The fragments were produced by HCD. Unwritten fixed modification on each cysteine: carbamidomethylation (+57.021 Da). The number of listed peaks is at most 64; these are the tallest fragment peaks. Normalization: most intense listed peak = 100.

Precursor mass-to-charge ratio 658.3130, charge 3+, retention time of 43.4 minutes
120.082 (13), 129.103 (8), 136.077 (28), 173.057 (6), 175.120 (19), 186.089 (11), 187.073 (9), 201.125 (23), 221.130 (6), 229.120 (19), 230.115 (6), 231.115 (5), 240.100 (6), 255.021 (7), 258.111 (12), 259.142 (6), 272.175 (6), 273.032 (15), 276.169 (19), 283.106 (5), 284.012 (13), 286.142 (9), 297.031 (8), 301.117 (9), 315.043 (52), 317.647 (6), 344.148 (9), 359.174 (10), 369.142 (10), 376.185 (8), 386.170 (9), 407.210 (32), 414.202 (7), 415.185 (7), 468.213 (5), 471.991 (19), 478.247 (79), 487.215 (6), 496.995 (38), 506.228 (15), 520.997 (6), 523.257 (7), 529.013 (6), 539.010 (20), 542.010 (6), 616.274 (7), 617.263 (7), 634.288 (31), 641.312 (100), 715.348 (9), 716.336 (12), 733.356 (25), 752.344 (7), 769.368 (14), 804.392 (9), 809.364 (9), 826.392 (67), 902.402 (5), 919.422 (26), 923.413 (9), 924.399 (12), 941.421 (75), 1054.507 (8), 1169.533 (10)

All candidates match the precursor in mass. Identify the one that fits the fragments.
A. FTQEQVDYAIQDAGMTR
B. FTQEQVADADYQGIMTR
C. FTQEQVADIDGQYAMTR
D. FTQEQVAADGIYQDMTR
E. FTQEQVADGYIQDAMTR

It's C: FTQEQVADIDGQYAMTR.

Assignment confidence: 99%
Ions assigned: F immonium at 120.082 | Y immonium at 136.077 | internal-DG at 173.057 | y1 at 175.120 | internal-GQ at 186.089 | internal-AD at 187.073 | internal-DI-CO at 201.125 | a2 at 221.130 | internal-DI at 229.120 | internal-TQ at 230.115 | b2-H2O at 231.115 | internal-QE-H2O at 240.100 | internal-QE at 258.111 | y2-NH3 at 259.142 | y2 at 276.169 | internal-VAD at 286.142 | internal-DGQ at 301.117 | internal-DID at 344.148 | b3-H2O at 359.174 | y6-H2O²⁺ at 376.185 | internal-QEQ at 386.170 | y3 at 407.210 | internal-QVAD at 414.202 | internal-ADID at 415.185 | y4 at 478.247 | internal-TQEQ at 487.215 | b4 at 506.228 | b5-H2O at 616.274 | b5-NH3 at 617.263 | b5 at 634.288 | y5 at 641.312 | b6-H2O at 715.348 | b6-NH3 at 716.336 | b6 at 733.356 | y6-NH3 at 752.344 | y6 at 769.368 | b7 at 804.392 | y7-NH3 at 809.364 | y7 at 826.392 | b8-NH3 at 902.402 | b8 at 919.422 | y8-H2O at 923.413 | y8-NH3 at 924.399 | y8 at 941.421 | y9 at 1054.507 | y10 at 1169.533